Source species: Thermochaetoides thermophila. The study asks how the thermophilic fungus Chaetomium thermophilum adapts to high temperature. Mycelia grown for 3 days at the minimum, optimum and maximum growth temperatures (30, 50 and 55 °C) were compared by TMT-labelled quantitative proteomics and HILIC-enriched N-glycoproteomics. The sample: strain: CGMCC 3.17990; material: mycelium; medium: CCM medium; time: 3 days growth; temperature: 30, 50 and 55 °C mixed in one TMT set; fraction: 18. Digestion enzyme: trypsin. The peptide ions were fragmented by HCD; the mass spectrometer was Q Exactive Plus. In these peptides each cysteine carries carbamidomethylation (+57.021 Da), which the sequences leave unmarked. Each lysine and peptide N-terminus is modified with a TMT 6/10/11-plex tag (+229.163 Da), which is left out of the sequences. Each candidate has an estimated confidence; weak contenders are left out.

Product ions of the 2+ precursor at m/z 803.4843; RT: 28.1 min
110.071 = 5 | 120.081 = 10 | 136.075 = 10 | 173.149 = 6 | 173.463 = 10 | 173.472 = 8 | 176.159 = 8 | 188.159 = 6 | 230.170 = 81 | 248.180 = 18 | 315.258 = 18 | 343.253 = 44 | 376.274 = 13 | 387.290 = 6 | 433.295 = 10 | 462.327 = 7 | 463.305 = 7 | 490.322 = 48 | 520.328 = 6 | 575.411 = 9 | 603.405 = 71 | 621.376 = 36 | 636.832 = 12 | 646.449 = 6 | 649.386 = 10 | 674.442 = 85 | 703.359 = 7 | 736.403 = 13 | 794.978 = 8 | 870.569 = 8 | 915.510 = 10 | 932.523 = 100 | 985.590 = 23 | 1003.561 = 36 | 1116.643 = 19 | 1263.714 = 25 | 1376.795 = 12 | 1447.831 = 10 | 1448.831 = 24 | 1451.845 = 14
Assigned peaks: no assignments
Best hit: not identified
Neutral mass: 1604.954 Da